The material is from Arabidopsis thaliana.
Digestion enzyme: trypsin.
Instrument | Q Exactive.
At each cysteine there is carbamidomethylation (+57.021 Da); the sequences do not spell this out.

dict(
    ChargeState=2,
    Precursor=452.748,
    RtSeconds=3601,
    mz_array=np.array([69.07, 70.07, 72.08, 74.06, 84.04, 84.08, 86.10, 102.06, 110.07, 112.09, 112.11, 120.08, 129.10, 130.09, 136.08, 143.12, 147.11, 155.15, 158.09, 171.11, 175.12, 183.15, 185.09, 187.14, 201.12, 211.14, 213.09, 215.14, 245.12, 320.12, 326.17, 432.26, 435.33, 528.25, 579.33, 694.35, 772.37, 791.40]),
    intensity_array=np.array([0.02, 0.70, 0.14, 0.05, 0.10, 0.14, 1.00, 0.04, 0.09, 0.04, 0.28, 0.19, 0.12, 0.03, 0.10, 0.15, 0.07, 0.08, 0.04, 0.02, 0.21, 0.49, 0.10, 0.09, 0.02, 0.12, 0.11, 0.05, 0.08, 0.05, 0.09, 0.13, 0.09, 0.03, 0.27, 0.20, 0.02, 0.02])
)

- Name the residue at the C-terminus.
  K = lysine.

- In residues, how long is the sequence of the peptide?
  The peptide has 7 residues.

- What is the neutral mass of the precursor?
  903.481 Da = 2 × (m/z − 1.00728).

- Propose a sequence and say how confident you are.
  LPDFERK 0.99

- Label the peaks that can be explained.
  70.07 [imm P] | 84.04 [imm E-H2O] | 84.08 [imm K-NH3] | 86.10 [imm L/I] | 102.06 [imm E] | 112.09 [imm R-NH3] | 120.08 [imm F] | 129.10 [y_1-H2O] | 130.09 [y_1-NH3] | 147.11 [y_1] | 183.15 [a_2] | 185.09 [internal PD-CO] | 211.14 [b_2] | 213.09 [internal PD] | 326.17 [b_3] | 432.26 [y_3] | 579.33 [y_4] | 694.35 [y_5]